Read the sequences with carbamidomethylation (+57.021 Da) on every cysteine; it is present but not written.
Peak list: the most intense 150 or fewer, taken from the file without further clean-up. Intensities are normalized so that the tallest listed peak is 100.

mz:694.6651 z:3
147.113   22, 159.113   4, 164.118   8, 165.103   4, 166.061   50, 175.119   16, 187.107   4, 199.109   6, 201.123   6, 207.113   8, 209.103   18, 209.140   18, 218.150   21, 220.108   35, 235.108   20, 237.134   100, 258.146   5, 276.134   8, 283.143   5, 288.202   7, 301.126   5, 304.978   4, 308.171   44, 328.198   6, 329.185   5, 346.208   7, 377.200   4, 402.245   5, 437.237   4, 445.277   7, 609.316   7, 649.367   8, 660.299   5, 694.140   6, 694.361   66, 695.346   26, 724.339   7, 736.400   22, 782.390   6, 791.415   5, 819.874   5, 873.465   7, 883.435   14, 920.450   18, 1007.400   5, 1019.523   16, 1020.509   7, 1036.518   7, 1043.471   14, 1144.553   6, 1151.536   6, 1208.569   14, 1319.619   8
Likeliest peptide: VHAYFQQGDYHSGFVQAK
Confidence in the match: 0.99
Could also be: none close
Modified residues: none | Chemical formula: C96H132N26O27 | Calculated mass: 2080.9755 Da | Explained intensity: 50% | Taxon: Dreissena polymorpha | Order not fixed by the main ion series: V1-H2, Y4-Q7, G13-F14
Assignments:
  147.113 y1+
  201.123 y2-NH3+
  207.113 internal AY-CO
  209.103 internal HA
  209.140 a2+
  218.150 y2+
  235.108 internal AY
  237.134 b2+
  276.134 internal FQ
  308.171 b3+
  328.198 y3-H2O+
  329.185 y3-NH3+
  346.208 y3+
  437.237 y8++
  445.277 y4+
  649.367 y6+
  660.299 y12-NH3++
  724.339 y13-NH3++
  736.400 y7+
  873.465 y8+
  1036.518 y9+
  1151.536 y10+
  1208.569 y11+

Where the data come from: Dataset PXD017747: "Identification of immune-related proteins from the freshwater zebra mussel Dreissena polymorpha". organism=Dreissena polymorpha. Protein cleavage by trypsin. MS/MS acquired on Q Exactive HF.